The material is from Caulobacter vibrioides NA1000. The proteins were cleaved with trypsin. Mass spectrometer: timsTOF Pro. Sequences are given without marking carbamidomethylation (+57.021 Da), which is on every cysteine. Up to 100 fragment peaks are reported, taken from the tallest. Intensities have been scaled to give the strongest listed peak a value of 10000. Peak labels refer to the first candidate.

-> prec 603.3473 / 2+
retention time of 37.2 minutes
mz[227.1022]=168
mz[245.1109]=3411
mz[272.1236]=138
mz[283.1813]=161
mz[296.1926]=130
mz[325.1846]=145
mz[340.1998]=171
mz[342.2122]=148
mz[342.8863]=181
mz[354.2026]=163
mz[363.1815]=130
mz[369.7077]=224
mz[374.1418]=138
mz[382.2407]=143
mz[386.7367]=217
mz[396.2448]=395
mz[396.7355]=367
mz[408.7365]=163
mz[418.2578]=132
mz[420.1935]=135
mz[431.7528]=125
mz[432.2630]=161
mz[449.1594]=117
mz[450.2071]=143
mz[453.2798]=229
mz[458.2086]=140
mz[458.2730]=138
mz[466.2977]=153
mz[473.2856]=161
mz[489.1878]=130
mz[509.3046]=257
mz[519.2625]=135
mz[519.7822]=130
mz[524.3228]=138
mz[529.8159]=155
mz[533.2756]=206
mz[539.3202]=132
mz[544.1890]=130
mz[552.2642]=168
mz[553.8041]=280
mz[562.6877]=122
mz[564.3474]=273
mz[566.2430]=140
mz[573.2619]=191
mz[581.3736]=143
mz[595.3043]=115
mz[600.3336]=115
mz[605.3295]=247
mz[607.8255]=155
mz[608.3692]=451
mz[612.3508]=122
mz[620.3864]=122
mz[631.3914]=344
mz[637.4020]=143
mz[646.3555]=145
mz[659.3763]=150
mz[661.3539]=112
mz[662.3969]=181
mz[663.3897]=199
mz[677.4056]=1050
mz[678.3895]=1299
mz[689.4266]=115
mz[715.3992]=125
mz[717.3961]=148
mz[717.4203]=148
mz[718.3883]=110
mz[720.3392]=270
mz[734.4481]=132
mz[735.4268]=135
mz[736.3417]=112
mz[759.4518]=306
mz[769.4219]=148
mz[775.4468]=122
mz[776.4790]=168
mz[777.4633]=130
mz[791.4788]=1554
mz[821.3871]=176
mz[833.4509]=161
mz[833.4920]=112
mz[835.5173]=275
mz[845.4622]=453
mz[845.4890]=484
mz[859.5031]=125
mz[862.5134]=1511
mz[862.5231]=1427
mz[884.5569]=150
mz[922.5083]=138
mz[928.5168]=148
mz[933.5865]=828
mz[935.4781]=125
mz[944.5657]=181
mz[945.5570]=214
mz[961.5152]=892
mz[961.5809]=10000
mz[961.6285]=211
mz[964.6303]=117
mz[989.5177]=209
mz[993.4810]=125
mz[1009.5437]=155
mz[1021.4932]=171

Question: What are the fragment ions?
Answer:
- y2, 245.11
- b3, 283.18
- b6, 564.35
- b7, 678.39
- b8, 791.48
- b8^2+, 396.24
- b9, 862.51
- b9^2+, 431.75
- b10, 961.58
- b11^2+, 529.82
- y2-H2O, 227.10
- b7-NH3, 661.35
- b9-NH3, 845.49
- b10-NH3, 944.57
- a10, 933.59
- int. PLN, 325.18
- int. PLNLA, 509.30

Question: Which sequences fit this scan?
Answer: KGPAPLNLAVPE
ID confidence: 0.99

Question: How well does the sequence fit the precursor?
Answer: The error is -1.3 ppm relative to the theoretical m/z of 603.3481.

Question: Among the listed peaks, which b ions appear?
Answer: b3, b6, b7, b8, b9, b10 and b11.

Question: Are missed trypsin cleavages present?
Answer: Missed cleavages: 1; C-terminal to K1.

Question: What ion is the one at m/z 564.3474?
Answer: The identity of the m/z 564.3474 peak is b6: the first 6 residues (KGPAPL), charge 1+.